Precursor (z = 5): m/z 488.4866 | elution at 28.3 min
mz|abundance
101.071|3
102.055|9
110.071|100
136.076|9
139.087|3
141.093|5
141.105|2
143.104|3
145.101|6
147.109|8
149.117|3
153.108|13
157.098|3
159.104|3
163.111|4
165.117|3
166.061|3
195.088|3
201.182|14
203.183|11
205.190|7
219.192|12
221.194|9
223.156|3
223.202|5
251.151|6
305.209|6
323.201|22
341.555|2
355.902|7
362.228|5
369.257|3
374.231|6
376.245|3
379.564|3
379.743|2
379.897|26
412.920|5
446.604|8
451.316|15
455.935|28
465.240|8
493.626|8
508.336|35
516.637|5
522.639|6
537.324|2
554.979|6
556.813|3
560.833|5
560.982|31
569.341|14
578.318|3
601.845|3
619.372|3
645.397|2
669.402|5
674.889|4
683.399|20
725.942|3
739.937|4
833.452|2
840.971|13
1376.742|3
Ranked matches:
  (itraq8)-RK(itraq8)EDVELSDLHGK(itraq8)	firm
PTMs: an iTRAQ 8-plex tag on the N-terminus, an iTRAQ 8-plex tag on K2 and an iTRAQ 8-plex tag on K13
Molecular formula: C85[13C]21H180N29[15N]3O32
Error: -3.7 ppm
Explained intensity: 64%
Backbone bonds with an ion: 10 of 12
Labelled peaks:
110.071	Imm-H
508.336	y2
560.982	b9^3
455.935	b6^3
379.897	b4^3
323.201	y3^2
683.399	b6^2
451.316	y1
569.341	b4^2
840.971	b9^2
102.055	Imm-E
493.626	b7^3
305.209	tag ion
251.151	int(LH)
522.639	b8^3
412.920	b5^3
560.833	b4-NH3^2
674.889	b6-NH3^2
739.937	b7^2
195.088	int(HG)
223.156	int(LH-CO)
645.397	y3
341.555	b3^3
379.743	y4^2

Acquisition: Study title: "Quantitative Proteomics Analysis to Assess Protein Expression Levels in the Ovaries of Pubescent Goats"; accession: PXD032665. The sample comes from Capra hircus. Protease used: trypsin. MS/MS acquired on Q Exactive HF.